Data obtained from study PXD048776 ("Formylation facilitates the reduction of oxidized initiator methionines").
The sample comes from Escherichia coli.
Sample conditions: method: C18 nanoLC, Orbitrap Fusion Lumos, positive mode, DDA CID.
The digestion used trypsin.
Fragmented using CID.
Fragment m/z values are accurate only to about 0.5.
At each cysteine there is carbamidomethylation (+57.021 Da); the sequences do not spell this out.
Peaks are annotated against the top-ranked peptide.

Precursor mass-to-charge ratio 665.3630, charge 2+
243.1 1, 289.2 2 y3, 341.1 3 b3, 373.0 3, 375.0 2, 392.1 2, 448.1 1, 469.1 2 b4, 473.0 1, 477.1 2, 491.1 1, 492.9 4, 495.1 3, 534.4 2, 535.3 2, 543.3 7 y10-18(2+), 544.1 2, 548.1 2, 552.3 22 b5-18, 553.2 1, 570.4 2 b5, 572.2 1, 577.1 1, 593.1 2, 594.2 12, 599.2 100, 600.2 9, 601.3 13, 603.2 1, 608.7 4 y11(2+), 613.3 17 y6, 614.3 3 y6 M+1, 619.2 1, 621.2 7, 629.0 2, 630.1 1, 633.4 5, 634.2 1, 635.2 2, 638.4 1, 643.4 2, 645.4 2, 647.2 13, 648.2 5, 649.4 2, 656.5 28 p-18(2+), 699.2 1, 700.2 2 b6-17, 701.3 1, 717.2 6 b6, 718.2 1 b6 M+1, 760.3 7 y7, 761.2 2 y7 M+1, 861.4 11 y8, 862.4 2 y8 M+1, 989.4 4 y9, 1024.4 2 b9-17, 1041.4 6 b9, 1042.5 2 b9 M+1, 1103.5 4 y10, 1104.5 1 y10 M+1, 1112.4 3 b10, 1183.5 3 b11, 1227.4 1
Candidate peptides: {"ILNQTM(ox)PQVAAK": "high, 99%"}
Chemical formula: C57H100N16O18S | Backbone bonds with an ion: 9 of 11 | Protein's organism: Escherichia coli